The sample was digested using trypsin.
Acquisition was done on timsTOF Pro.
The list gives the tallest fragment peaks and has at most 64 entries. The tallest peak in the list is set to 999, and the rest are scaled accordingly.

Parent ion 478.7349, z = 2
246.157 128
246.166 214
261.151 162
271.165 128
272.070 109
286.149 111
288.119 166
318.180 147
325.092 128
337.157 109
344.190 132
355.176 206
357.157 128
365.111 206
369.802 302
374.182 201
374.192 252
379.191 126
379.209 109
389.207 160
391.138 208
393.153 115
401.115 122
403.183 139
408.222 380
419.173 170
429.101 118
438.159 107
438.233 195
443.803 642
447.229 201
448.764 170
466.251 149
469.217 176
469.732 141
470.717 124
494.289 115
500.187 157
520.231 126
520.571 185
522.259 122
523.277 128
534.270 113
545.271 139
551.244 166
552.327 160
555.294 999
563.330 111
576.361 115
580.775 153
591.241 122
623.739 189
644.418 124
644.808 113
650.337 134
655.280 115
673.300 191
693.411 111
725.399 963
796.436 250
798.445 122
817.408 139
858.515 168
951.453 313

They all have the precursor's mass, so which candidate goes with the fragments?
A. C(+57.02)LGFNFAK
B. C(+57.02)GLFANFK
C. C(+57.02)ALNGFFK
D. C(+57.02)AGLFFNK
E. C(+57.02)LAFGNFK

C(+57.02)AGLFFNK (D). Matched fragment ions of the b and y series: 1 for A, 2 for B, 2 for C, 4 for D and 2 for E.

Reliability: 99%
Explained peaks: 318.180 -> internal GLF; 408.222 -> y3; 469.732 -> prec-H2O++; 555.294 -> y4; 725.399 -> y6; 796.436 -> y7